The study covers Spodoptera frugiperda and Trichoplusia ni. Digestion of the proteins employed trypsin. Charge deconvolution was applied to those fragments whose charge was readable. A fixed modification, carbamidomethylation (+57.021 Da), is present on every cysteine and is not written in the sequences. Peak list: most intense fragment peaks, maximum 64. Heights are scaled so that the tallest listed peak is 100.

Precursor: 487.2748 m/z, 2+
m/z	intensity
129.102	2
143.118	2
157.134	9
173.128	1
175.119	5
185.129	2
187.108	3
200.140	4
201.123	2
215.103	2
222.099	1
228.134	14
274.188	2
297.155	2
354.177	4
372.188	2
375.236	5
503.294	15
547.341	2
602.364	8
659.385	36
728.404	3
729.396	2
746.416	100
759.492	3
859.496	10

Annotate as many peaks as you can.
internal IS-CO = 173.128, y1 = 175.119, a2 = 200.140, internal IS = 201.123, b2 = 228.134, y2 = 274.188, b3-H2O = 297.155, b4-H2O = 354.177, b4 = 372.188, y3 = 375.236, y4 = 503.294, y5 = 602.364, y6 = 659.385, y7-H2O = 728.404, y7-NH3 = 729.396, y7 = 746.416, y8 = 859.496

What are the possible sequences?
[Carbamyl]-AISGVQTVR - very likely